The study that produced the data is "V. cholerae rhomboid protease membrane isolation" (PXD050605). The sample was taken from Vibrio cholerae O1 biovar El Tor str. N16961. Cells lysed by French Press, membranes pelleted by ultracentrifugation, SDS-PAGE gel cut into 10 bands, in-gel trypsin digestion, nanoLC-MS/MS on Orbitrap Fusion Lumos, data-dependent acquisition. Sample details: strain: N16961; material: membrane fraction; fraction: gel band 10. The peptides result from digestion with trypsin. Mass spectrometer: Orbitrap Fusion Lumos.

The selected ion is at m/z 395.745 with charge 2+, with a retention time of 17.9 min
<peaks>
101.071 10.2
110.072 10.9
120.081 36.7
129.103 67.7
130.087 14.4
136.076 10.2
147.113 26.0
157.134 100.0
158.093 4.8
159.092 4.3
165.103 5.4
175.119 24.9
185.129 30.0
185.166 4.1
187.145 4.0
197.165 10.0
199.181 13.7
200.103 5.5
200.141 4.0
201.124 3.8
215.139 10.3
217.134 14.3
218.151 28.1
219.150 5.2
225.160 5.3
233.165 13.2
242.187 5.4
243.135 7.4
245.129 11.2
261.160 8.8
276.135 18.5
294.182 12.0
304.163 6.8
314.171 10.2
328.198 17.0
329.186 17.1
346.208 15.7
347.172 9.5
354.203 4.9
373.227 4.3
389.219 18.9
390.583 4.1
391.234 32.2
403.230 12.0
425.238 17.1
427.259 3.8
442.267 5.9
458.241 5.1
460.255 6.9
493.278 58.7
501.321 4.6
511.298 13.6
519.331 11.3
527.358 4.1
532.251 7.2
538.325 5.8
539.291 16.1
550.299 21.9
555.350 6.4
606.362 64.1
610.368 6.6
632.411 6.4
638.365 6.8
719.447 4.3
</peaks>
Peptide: ALIFQAK
Posterior probability: 99%
Calculated monoisotopic mass: 789.4749 Da
Backbone bonds with an ion: 6 of 6
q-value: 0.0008
Protein match: SecA-related protein (VC_A0628, Q9KLW3)
Position in protein: 348-354
Species: Vibrio cholerae
Neutral mass: 789.475 Da
Fragment assignments: 147.11 = y1, 218.15 = y2, 346.21 = y3, 493.28 = y4, 606.36 = y5, 719.45 = y6, 185.13 = b2, 129.10 = y1-H2O, 130.09 = y1-NH3, 200.14 = y2-H2O, 201.12 = y2-NH3, 328.20 = y3-H2O, 329.19 = y3-NH3, 157.13 = a2, 200.10 = internal QA, 233.17 = internal IF-CO, 261.16 = internal IF, 276.14 = internal FQ, 347.17 = internal FQA, 389.22 = internal IFQ, 460.26 = internal IFQA, 101.07 = immonium Q, 120.08 = immonium F
Apparently also in the isolation window: KIEAIIKPFK/3 at m/z 396.26, with 242.19 = b2, 294.18 = y2, 391.23 = y3, 442.27 = b4, 519.33 = y4, 555.35 = b5, 632.41 = y5